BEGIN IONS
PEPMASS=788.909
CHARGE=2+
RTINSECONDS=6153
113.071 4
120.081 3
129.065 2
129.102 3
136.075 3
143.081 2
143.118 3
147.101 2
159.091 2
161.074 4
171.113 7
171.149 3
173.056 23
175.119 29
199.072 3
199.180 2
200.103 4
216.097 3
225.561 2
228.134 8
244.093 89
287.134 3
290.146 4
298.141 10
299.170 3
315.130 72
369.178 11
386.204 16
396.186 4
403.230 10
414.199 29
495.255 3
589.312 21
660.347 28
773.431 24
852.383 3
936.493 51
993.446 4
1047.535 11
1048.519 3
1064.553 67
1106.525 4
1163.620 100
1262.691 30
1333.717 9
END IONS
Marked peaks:
GA internal: 129.065
imm. Y: 136.075
AA internal: 143.081
AV-CO internal: 143.118
imm. W: 159.091
AV internal: 171.113
b2: 173.056
y1: 175.119
GAA internal: 200.103
a3: 216.097
VQ internal: 228.134
b3: 244.093
a4: 287.134
y2: 290.146
GAAV internal: 299.170
b4: 315.130
y3-NH3: 386.204
b5-H2O: 396.186
y3: 403.230
b5: 414.199
b6-H2O: 495.255
y4: 589.312
y5: 660.347
y6: 773.431
y7: 936.493
y8-NH3: 1047.535
y8: 1064.553
y9: 1163.620
y10: 1262.691
y11: 1333.717
Best candidate: DGAAVVQYLAWLDR
Conf.: 99%
PTMs: none
Formula: C72H109N19O21
Intensity explained: 92%
Cleavages seen: 12 of 13
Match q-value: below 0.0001
Observed mass: 1575.803 Da
Residues whose order the peaks leave open: D1-G2

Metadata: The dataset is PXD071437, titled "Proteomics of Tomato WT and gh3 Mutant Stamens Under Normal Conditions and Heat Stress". Material from Solanum lycopersicum was analysed. Sample conditions: strain: Micro-Tom; material: stamens from 10 mm floral buds. Cleavage enzyme: trypsin. Instrument | Q Exactive.